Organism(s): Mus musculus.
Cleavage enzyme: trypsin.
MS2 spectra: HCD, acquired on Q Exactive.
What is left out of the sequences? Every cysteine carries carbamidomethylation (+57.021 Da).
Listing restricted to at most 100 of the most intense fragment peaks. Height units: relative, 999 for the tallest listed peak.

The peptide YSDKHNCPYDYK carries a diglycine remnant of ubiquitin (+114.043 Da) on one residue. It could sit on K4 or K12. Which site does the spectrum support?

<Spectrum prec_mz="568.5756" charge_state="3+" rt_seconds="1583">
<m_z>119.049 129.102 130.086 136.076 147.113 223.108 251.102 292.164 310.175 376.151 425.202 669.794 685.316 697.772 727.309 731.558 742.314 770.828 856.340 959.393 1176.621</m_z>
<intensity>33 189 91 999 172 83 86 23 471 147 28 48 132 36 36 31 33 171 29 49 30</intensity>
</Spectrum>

What is seen for y1 at 147.113, y2 at 310.175 and y5 at 685.316 fits K4 and does not fit K12. K4 is the modified position, so the peptide reads YSDK(+114.04)HNCPYDYK.

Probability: 0.99
Peak labels: 129.10 [y1-H2O] | 130.09 [y1-NH3] | 136.08 [Imm-Y] | 147.11 [y1] | 223.11 [a2] | 251.10 [b2] | 292.16 [y2-H2O] | 310.18 [y2] | 376.15 [int(PYD)] | 425.20 [y3] | 669.79 [y9++] | 685.32 [y5] | 697.77 [b10++] | 727.31 [y10++] | 770.83 [y11++] | 959.39 [y7]